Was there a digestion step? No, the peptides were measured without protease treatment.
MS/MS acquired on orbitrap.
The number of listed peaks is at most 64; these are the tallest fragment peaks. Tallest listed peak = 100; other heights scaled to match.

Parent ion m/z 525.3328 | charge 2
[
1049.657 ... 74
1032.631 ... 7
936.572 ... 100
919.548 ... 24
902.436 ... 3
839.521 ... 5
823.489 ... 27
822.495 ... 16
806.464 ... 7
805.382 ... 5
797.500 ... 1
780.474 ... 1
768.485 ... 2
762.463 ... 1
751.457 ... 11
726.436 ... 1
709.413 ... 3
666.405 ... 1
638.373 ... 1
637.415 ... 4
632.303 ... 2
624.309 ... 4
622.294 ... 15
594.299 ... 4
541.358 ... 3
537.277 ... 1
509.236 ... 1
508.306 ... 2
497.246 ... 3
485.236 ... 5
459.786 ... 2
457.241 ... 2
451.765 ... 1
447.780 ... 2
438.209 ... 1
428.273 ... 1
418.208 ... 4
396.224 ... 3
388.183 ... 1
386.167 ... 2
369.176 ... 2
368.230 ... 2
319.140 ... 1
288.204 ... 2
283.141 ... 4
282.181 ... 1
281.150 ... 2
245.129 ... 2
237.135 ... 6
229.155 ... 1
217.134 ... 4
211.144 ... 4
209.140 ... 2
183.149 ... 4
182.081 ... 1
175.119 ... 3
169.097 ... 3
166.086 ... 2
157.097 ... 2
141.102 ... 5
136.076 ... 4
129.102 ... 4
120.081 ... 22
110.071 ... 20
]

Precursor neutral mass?
1048.651 Da, calculated as (m/z − 1.00728) × 2.

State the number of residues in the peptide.
Its length is 9 residues.

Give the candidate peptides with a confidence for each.
LPANLPRRL (0.99)

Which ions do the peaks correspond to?
m/z 288.204: y(2)+
m/z 541.358: y(4)+
m/z 768.485: y(6)+
m/z 839.521: y(7)+
m/z 936.572: y(8)+
m/z 211.144: b(2)+
m/z 282.181: b(3)+
m/z 396.224: b(4)+
m/z 762.463: b(7)+
m/z 459.786: b(8)++
m/z 637.415: y(5)-NH3+
m/z 751.457: y(6)-NH3+
m/z 822.495: y(7)-NH3+
m/z 919.548: y(8)-NH3+
m/z 183.149: a(2)+
m/z 368.230: a(4)+
m/z 1049.657: precursor+
m/z 283.141: internal PAN
Probably co-isolated: FPSSNVHVY (2+, m/z 525.26): y(1)+ 182.081, b(2)+ 245.129, y(2)+ 281.150, y(3)+ 418.208, b(6)+ 632.303, y(7)+ 805.382, y(8)+ 902.436